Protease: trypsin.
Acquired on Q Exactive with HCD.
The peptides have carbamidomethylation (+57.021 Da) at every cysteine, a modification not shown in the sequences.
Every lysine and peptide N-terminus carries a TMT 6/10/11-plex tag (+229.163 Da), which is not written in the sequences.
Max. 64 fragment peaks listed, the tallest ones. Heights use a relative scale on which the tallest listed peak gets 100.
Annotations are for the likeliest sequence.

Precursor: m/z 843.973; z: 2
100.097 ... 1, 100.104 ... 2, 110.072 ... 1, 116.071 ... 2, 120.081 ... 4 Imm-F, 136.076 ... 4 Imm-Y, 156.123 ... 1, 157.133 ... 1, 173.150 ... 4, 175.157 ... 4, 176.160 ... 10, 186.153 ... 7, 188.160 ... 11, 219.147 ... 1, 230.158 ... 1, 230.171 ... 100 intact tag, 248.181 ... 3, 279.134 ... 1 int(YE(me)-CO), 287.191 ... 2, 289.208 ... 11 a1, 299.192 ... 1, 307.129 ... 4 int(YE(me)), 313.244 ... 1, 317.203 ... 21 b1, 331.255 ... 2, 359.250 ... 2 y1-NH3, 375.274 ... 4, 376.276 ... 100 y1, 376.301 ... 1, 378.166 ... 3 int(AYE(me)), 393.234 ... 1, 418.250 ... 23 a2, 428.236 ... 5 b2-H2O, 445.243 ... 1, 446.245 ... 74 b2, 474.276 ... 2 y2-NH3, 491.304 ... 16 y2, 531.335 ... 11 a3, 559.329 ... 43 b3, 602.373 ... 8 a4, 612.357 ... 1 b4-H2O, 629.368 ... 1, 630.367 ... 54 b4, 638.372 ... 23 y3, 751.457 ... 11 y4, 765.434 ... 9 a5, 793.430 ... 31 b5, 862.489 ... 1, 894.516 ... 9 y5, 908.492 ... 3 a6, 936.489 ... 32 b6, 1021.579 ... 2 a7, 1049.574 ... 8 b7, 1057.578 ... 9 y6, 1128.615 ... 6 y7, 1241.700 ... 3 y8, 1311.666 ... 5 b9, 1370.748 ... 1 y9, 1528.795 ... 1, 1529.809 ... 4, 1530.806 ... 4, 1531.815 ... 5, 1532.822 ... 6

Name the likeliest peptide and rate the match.
SELAYE(me)IFDK (prob. 0.90)

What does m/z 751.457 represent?
Identity of m/z 751.457: y4 - the last 4 residues (IFDK), charge 1+.

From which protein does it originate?
Myomesin 2 (Myom2, Q14BI5), residues 1020 to 1029.

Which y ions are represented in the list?
y1, y2, y3, y4, y5, y6, y7, y8 and y9.

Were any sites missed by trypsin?
Zero.